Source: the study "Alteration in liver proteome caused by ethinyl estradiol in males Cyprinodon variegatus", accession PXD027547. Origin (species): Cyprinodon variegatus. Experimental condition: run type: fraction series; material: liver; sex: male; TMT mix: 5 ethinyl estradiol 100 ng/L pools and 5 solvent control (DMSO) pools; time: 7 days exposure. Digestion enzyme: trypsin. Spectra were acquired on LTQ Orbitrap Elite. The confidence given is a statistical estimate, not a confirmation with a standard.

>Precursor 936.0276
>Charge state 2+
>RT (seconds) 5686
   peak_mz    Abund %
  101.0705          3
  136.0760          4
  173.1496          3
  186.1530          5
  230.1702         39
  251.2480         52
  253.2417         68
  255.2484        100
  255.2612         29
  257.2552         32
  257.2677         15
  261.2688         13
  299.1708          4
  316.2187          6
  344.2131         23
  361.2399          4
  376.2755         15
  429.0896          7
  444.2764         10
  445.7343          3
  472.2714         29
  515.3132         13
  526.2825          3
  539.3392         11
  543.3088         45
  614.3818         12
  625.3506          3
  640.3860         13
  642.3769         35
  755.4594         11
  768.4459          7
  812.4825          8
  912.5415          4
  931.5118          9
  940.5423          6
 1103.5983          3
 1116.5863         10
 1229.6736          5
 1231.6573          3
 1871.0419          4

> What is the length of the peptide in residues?
Length: 12 residues.

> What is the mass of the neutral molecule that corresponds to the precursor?
(m/z − 1.00728) × 2 = 1870.041 Da.

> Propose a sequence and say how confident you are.
[TMT6plex]-NQAVIGQYQTYK[TMT6plex]
ID confidence: 99%

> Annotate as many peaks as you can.
imm. Q (101.0705), imm. Y (136.0760), intact tag (230.1702), int. QAV (299.1708), a1 (316.2187), b1 (344.2131), y1 (376.2755), a2 (444.2764), b2 (472.2714), a3 (515.3132), b3-NH3 (526.2825), y2 (539.3392), b3 (543.3088), a4 (614.3818), b4-NH3 (625.3506), y3 (640.3860), b4 (642.3769), b5 (755.4594), y4 (768.4459), b6 (812.4825), a7 (912.5415), y5 (931.5118), b7 (940.5423), b8 (1103.5983), y7 (1116.5863), y8 (1229.6736), b9 (1231.6573), precursor (1871.0419)

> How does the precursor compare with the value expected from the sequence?
With a calculated m/z of 936.0250, the error comes to +2.8 ppm.